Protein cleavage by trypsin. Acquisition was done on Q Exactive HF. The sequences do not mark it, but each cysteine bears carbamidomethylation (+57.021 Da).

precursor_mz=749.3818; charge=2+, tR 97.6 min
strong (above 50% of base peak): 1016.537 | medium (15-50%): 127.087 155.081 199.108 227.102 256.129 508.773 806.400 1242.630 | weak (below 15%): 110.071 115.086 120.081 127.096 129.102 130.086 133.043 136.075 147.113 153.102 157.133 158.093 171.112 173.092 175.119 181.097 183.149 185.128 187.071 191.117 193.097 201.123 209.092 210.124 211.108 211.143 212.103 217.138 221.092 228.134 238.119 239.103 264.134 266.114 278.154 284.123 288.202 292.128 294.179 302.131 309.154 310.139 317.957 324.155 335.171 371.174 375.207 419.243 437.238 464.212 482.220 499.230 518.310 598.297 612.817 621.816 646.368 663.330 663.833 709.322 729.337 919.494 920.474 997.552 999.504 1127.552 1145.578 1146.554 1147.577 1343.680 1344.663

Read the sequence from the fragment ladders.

Precursor m/z 749.3818 at 2+ works out to 1496.749 Da neutral mass.

From a start of water plus a proton (19.018), the y ions read from the C-terminal end:
y1 175.119: +156.101 = R
y2 288.202: +113.083 = L/I
y3 419.243: +131.041 = M
y4 518.310: +99.067 = V
y5 646.368: +128.058 = Q
y6 806.400: +160.032 = C(+57.02)
y8 1016.537: +210.137 = a mass that would fit L/I + P
y9 1145.578: +129.041 = E
y10 1242.630: +97.052 = P
y11 1343.680: +101.050 = T
From the last y ion up to MH+: 154.08 = a mass that would fit G + P

b ladder as read from the N-terminus, with a proton (1.007) as the base:
b2 155.081: +154.074 = a mass that would fit G + P
b3 256.129: +101.048 = T
b5 482.220: +226.091 = a mass that would fit E + P

That gives (154.074 Da)TPE(210.137 Da)CQVMLR; these steps do not settle the rest. Each L may be isoleucine.

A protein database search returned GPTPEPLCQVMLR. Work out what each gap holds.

154.074: GP, 154.074 by calculation
210.137: PL, 210.137 by calculation
The whole peptide comes to 1496.748 Da, against 1496.749 measured.

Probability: 0.99
Peak assignments: a(2) at 127.087; imm C(cam) at 133.043; b(2) at 155.081; y(1)-NH3 at 158.093; internal PT-CO at 171.112; y(1) at 175.119; internal PT-H2O at 181.097; internal PL-CO at 183.149; internal PT at 199.108; internal PE-H2O at 209.092; internal PL at 211.143; internal PE at 227.102; a(3) at 228.134; b(3)-H2O at 238.119; b(3) at 256.129; y(2) at 288.202; internal PEP at 324.155; b(4)-H2O at 335.171; internal PLC at 371.174; y(3) at 419.243; internal PEPL at 437.238; b(5)-H2O at 464.212; b(5) at 482.220; internal PLCQ at 499.230; y(8)++ at 508.773; y(4) at 518.310; internal PLCQV at 598.297; y(10)-H2O++ at 612.817; y(10)++ at 621.816; y(5) at 646.368; y(11)-NH3++ at 663.833; internal PLCQVM at 729.337; y(6) at 806.400; y(8)-NH3 at 999.504; y(8) at 1016.537; y(9) at 1145.578; y(10) at 1242.630; y(11) at 1343.680